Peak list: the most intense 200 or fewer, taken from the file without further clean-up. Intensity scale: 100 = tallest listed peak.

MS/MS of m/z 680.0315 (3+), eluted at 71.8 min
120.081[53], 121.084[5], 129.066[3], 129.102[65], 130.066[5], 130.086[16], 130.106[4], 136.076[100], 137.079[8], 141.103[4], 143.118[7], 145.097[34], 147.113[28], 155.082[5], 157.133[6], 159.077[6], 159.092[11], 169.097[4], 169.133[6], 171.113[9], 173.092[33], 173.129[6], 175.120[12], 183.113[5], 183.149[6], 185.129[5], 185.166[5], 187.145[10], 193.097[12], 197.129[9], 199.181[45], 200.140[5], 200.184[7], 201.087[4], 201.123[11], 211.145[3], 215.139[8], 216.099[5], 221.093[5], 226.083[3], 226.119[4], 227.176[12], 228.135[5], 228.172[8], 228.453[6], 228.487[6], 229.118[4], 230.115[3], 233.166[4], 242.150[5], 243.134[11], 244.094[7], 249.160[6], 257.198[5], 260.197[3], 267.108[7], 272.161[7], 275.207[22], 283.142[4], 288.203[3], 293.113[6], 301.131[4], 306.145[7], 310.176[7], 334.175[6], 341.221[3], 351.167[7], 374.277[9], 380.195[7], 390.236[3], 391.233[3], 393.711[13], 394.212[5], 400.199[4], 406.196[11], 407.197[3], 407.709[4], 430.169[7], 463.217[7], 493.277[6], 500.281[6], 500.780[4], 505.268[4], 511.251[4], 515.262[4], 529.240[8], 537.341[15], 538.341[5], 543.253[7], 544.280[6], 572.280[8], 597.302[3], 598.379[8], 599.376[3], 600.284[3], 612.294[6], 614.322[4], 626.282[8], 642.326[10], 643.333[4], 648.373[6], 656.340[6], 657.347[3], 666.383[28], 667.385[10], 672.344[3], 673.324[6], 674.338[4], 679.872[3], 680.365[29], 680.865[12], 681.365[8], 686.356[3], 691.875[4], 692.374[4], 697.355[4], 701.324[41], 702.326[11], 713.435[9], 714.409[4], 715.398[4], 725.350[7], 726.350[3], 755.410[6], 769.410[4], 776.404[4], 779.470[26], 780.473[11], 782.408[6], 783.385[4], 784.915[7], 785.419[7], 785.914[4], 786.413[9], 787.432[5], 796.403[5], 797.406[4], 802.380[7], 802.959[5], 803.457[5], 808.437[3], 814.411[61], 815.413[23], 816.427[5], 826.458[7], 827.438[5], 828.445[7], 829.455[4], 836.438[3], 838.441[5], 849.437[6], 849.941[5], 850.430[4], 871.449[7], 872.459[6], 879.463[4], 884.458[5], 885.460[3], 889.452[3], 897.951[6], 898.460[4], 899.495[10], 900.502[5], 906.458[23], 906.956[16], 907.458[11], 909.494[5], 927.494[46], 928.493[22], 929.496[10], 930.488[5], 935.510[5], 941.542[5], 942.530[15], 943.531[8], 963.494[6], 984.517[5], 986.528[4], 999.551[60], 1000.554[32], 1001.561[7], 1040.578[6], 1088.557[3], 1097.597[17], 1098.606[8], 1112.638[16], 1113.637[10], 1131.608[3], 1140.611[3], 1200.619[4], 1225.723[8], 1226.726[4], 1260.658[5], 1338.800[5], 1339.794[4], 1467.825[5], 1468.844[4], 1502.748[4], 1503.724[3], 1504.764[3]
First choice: LINEWSRPIFGLTSNYK [firm, 99%]
PTMs: none | Molecular formula: C95H144N24O26 | Theoretical neutral mass: 2037.0684 Da | Error: +2.1 ppm | Share of listed intensity explained: 28% | Bond coverage: 9 of 16 | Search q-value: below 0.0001 | Organism: Homo sapiens | Observed mass: 2037.073 Da | Order not fixed by the main ion series: S6-F10, G11-L12, S14-N15
Fragment assignments:
147.113 y1 +K
310.176 y2 +Y
511.251 y4 +SN
612.294 y5 +T
782.408 y7 +GL
691.875 y12(2+)
784.915 y13(2+) +W
849.437 y14(2+) +E
906.458 y15(2+) +N
227.176 b2 +LI
341.221 b3 +N
656.340 b5 +EW
129.102 y1-H2O
130.086 y1-NH3
776.404 y13-NH3(2+)
897.951 y15-NH3(2+)
755.410 b13-H2O(2+)
199.181 a2
272.161 int. GLT
430.169 int. NEW
543.253 int. INEW
120.081 F immonium
136.076 Y immonium
159.092 W immonium
121.084 F immonium isotope
130.106 y1-H2O isotope
137.079 Y immonium isotope
200.184 a2 isotope
657.347 b5 isotope
692.374 y12(2+) isotope
785.419 y13(2+) isotope
785.914 y13(2+) 2nd isotope
849.941 y14(2+) isotope
898.460 y15-NH3(2+) isotope
906.956 y15(2+) isotope
907.458 y15(2+) 2nd isotope

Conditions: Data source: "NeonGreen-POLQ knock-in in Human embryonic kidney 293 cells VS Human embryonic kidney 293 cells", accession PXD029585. Sample source (organism): Homo sapiens. The digesting enzyme was trypsin. Mass spectrometer: Orbitrap Exploris 480. Fragmentation method: HCD.